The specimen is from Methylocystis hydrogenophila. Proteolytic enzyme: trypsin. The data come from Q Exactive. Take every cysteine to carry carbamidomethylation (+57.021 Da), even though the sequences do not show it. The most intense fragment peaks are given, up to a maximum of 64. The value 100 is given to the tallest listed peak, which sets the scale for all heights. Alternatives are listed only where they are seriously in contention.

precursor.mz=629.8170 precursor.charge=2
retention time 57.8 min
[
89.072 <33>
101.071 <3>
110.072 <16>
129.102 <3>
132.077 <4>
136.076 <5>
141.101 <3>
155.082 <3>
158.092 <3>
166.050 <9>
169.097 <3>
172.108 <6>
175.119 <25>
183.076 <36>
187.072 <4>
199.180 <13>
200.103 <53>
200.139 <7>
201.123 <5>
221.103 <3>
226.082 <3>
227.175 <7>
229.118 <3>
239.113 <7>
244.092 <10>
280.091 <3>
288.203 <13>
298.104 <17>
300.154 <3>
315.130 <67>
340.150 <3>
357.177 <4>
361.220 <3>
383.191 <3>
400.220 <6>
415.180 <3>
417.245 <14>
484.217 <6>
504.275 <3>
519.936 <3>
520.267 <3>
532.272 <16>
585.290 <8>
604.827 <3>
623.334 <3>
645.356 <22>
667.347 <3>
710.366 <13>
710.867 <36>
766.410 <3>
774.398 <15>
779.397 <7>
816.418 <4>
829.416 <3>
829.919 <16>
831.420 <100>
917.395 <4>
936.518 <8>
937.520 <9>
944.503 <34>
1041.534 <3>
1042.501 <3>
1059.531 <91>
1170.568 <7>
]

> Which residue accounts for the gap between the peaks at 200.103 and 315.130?
Gap 115.027: aspartate (D), residue mass 115.027.

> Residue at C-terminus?
R (arginine).

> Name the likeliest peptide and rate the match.
AQDLGELDELR (confidence 0.99)

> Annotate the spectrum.
m/z 101.071: immonium Q
m/z 158.092: y1-NH3
m/z 172.108: a2
m/z 175.119: y1
m/z 183.076: b2-NH3
m/z 187.072: int(GE)
m/z 200.103: b2
m/z 201.123: int(DL-CO)
m/z 229.118: int(DL)
m/z 244.092: int(QD)
m/z 288.203: y2
m/z 298.104: b3-NH3
m/z 300.154: int(LGE)
m/z 315.130: b3
m/z 357.177: int(QDL)
m/z 400.220: y3-NH3
m/z 415.180: int(DLGE)
m/z 417.245: y3
m/z 532.272: y4
m/z 585.290: y10-H2O(2+)
m/z 645.356: y5
m/z 774.398: y6
m/z 831.420: y7
m/z 944.503: y8
m/z 1042.501: y9-NH3
m/z 1059.531: y9
m/z 1170.568: y10-NH3

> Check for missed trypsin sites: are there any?
No, none.

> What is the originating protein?
Co-chaperone YbbN (F7D13_02605, A0ABX6EEW0, Methylocystis rosea), residues 208 to 218; number of other genes with the same peptide: 1.

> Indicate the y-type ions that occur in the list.
y1, y2, y3, y4, y5, y6, y7, y8 and y9.